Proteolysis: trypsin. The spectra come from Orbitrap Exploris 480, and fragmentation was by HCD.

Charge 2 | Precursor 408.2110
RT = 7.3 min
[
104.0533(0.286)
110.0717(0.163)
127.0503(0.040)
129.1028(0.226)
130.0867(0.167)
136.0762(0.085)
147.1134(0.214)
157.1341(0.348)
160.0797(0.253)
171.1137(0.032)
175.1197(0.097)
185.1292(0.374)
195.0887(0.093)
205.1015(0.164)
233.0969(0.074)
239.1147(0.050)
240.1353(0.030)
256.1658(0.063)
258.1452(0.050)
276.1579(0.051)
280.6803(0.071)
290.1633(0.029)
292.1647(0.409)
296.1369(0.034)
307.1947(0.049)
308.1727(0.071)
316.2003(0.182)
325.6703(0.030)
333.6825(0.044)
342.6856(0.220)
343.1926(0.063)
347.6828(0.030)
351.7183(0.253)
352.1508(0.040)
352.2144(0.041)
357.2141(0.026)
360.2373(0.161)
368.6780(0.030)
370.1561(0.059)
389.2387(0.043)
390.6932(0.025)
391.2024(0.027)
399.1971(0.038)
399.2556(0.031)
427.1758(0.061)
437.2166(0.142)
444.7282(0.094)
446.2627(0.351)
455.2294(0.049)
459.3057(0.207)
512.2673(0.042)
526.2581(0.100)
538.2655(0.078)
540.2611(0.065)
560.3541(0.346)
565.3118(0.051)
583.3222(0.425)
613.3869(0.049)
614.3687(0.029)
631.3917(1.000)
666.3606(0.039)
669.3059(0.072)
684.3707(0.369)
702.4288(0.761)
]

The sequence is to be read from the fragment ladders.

The precursor at m/z 408.2110, charge 2+, has a neutral mass of 814.407 Da.

The y ladder begins at 19.018 (water plus a proton) and is read from the C-terminus:
y1 147.1134: +128.0956 = K
y2 276.1579: +129.0445 = E
y3 389.2387: +113.0808 = L/I
y4 446.2627: +57.0240 = G
y5 583.3222: +137.0595 = H
y6 684.3707: +101.0485 = T
What is left from the last y ion to MH+: 131.04 = M

b-ion series, N-terminus onward, starting at 1.007 (a proton):
b2 233.0969: +232.0896 = tentatively M + T, order unknown
b3 370.1561: +137.0592 = H
b4 427.1758: +57.0197 = G
b5 540.2611: +113.0853 = L/I
b6 669.3059: +129.0448 = E
What is left from the last b ion to MH+ less water: 128.10 = K

Peptide match MTHGLEK; calc. mass 814.401 Da. Telling L from I takes more than these masses.

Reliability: very high
Peaks accounted for: 104.0533: immonium M, 110.0717: immonium H, 129.1028: y(1)-H2O, 130.0867: y(1)-NH3, 147.1134: y(1), 205.1015: a(2), 233.0969: b(2), 258.1452: y(2)-H2O, 276.1579: y(2), 292.1647: y(5) 2+, 296.1369: internal-THG, 308.1727: internal-HGL, 333.6825: y(6)-H2O 2+, 342.6856: y(6) 2+, 370.1561: b(3), 389.2387: y(3), 427.1758: b(4), 437.2166: internal-HGLE, 446.2627: y(4), 512.2673: a(5), 540.2611: b(5), 565.3118: y(5)-H2O, 583.3222: y(5), 666.3606: y(6)-H2O, 669.3059: b(6), 684.3707: y(6)